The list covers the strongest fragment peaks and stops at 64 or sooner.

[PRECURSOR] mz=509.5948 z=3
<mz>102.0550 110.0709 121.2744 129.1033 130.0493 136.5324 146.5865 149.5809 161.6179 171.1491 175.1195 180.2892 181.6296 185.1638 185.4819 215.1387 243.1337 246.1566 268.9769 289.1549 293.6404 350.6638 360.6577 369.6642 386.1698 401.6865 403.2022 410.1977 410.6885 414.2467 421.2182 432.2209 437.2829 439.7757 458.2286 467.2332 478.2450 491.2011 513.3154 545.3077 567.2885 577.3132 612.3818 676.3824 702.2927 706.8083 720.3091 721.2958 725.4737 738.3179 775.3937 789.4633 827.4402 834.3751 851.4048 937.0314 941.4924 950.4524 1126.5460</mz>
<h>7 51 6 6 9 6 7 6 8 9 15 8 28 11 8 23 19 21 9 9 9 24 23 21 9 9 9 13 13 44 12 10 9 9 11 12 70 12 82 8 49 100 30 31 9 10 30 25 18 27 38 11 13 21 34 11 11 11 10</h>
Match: QQHNTELVVGM[Oxidation]VR [0.99]
PTMs: oxidation on M11
Calculated monoisotopic mass: 1525.7671 Da
Error: -3.0 ppm
Bond coverage: 6 of 12
From protein: (thale cress) hypothetical protein (At3g17300, A0A384L5T1)
Organism: Arabidopsis thaliana
Precursor neutral mass: 1525.763 Da
Residues whose order the peaks leave open: Q1-E6, M11-V12
Fragment matches:
y5+	577.3132
y5-CH4SO+	513.3154
y4+	478.2450
imm. H	110.0709
y4-CH4SO+	414.2467
b7+	851.4048
y6+	676.3824
y6-CH4SO+	612.3818
b6-H2O+	720.3091
b6+	738.3179
b6-NH3+	721.2958
int(EL-CO)	215.1387
b6-H2O++	360.6577
b6++	369.6642
b7-NH3+	834.3751
int(EL)	243.1337
y1+	175.1195
y3+	421.2182
b4-NH3+	491.2011
b8-NH3++	467.2332
b8+	950.4524
y7+	789.4633
int(NTEL)	458.2286
int(VVGM[Oxidation])	403.2022
y5++	289.1549
imm. E	102.0550

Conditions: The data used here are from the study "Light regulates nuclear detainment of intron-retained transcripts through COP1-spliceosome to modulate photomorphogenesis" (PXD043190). Origin (species): Arabidopsis thaliana. Sample details: genotype: DCS3 overexpression (HA tag); treatment: immunoprecipitation bait DCS3 (HA tag). The digestion used trypsin. Fragment spectra were generated by HCD and measured on Orbitrap Fusion.